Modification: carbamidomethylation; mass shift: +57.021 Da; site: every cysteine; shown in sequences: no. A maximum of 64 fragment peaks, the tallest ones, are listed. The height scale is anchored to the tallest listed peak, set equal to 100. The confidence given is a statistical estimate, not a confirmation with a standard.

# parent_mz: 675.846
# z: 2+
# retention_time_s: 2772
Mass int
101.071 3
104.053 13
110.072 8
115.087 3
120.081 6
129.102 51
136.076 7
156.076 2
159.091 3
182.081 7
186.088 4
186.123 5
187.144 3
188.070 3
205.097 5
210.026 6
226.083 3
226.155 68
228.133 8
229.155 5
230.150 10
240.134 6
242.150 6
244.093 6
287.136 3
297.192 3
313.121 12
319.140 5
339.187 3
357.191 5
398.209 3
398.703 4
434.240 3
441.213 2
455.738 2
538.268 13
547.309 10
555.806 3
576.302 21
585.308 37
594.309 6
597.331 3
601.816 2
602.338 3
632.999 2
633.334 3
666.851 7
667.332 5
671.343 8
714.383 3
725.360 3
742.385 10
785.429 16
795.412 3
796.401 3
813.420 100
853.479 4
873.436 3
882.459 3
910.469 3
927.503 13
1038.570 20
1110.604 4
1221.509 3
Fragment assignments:
182.081: y1
313.121: y2
441.213: y3
538.268: y4
186.088: b2
287.136: b3
671.343: b6
742.385: b7
813.420: b8
910.469: b9
455.738: b9^2
1038.570: b10
585.308: b11^2
725.360: b7-17
795.412: b8-18
796.401: b8-17
398.209: b8-18^2
398.703: b8-17^2
576.302: b11-18^2
714.383: a7
785.429: a8
666.851: parent-18^2
667.332: parent-17^2
226.155: PK internal
240.134: AAP internal
297.192: APK internal
104.053: imm M
136.076: imm Y
Rank 1: ANTLRDAAPKMY, 99%
Theoretical neutral mass: 1349.6762 Da; Share of listed intensity explained: 64%; Backbone bonds with an ion: 8 of 11; Protein match: Solute carrier family 25 member 3 (SLC25A3, Q00325); Protein's organism: Homo sapiens; Measured neutral mass: 1349.677 Da; Stretches of unproven order: A1-N2, L4-D6

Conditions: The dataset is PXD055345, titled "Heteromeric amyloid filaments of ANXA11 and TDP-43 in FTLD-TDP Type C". The sample was prepared from Homo sapiens. Experimental condition: material: prefrontal cortex, sarkosyl-insoluble filament extract; clinical group: FTLD-TDP type C; extract: sarkosyl-insoluble, chymotrypsin digest; fraction: 4. Protein cleavage by chymotrypsin. For these measurements the instrument was Q Exactive Plus and fragmentation was done by HCD.